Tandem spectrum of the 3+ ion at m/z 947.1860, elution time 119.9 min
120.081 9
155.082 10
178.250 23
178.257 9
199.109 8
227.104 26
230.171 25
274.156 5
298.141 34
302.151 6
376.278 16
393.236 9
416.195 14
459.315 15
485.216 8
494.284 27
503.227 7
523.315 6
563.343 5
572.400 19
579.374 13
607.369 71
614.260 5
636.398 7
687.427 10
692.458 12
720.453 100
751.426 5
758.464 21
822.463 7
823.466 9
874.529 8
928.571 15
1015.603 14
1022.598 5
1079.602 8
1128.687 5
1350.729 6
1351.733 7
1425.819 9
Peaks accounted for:
376.278 y1 +K[+229.1629]
523.315 y2 +M[+15.9949]
636.398 y3 +L
751.426 y4 +D
822.463 y5 +A
1079.602 y8 +SGI
393.236 b1 +[+229.1629]-Y
494.284 b2 +T
607.369 b3 +L
720.453 b4 +I
874.529 b6 +PG
1350.729 b10
459.315 y2-CH4SO
572.400 y3-CH4SO
687.427 y4-CH4SO
758.464 y5-CH4SO
928.571 y7-CH4SO
1015.603 y8-CH4SO
1128.687 y9-CH4SO
1425.819 y12-CH4SO
579.374 a3
692.458 a4
155.082 internal-PG
199.109 internal-PE-CO
227.104 internal-PE
298.141 internal-PEA
302.151 internal-PGF
416.195 internal-PGFN
503.227 internal-PGFNS
120.081 imm F
230.171 intact tag
1351.733 b10 13C
Proposed peptide: [+229.1629]-YTLIPGFNSQPEALSGIADLM[+15.9949]K[+229.1629] (very high, 99%)
PTMs: a TMT 6/10/11-plex tag on the N-terminus, oxidation on M21 and a TMT 6/10/11-plex tag on K22
Elemental formula: C123[13C]8H209N27[15N]2O38S
Theoretical neutral mass: 2838.5243 Da
Error: +4.2 ppm
Matched intensity: 89%
Bond coverage: 12 of 21
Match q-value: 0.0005
Measured neutral mass: 2838.536 Da

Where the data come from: The sample material stems from Desulfitobacterium hafniense DCB-2. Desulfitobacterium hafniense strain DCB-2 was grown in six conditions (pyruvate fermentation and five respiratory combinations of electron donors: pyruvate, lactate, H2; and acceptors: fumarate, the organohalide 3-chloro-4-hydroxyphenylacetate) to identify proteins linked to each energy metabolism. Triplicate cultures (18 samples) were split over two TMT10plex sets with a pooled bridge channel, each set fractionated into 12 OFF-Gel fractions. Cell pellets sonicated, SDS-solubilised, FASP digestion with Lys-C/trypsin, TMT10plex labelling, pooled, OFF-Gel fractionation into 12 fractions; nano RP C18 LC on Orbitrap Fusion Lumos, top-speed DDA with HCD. Recorded for this sample: strain: DCB-2; material: cells; extract: OFF-Gel peptide fraction; fraction: 02. Digest: trypsin. Instrument = Orbitrap Fusion Lumos; fragmentation = HCD.